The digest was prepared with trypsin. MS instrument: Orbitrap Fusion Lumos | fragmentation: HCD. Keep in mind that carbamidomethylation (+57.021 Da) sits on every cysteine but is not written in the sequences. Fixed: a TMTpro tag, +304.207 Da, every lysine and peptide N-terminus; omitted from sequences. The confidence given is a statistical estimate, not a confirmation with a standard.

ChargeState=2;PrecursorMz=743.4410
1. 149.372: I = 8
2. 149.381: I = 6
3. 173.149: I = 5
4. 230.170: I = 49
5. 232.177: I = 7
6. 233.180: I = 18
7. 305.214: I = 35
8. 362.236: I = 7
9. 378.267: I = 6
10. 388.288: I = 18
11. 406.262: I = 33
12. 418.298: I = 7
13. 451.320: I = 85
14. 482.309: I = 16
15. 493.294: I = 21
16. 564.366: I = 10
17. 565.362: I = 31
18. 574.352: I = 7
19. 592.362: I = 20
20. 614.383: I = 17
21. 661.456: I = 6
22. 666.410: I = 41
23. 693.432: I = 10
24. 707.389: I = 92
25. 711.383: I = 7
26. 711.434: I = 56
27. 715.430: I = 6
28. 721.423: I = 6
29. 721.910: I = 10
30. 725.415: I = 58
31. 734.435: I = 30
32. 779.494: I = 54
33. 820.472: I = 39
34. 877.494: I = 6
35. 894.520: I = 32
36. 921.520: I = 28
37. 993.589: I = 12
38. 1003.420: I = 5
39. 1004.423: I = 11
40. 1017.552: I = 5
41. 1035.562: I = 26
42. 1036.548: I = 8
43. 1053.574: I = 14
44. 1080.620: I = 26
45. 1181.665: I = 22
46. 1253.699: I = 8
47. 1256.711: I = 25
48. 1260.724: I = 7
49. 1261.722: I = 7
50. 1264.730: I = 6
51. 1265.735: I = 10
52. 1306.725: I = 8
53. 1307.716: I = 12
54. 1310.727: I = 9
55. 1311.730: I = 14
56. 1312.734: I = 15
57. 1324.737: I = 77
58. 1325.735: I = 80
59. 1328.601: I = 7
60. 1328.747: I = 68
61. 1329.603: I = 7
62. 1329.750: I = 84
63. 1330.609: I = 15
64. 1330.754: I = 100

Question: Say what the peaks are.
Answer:
mz,ion
451.320,y1 +K
565.362,y2 +N
666.410,y3 +T
779.494,y4 +L
894.520,y5 +D
993.589,y6 +V
1080.620,y7 +S
406.262,b1 +T
493.294,b2 +S
592.362,b3 +V
707.389,b4 +D
820.472,b5 +L
921.520,b6 +T
1035.562,b7 +N
877.494,y5-NH3
574.352,b3-H2O
1017.552,b7-H2O
378.267,a1
564.366,a3
734.435,prec-H2O++
305.214,cleaved tag

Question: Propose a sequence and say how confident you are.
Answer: TSVDLTNK (high, 99%)

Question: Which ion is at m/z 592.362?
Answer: Peak at m/z 592.362, assigned b3: the first 3 residues (TSV), charge 1+.

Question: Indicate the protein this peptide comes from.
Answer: Acyl-coenzyme A thioesterase 13 (ACOT13, Q9NPJ3), residues 116 to 123.

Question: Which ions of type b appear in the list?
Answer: b1, b2, b3, b4, b5, b6 and b7.

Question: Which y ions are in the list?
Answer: y1, y2, y3, y4, y5, y6 and y7.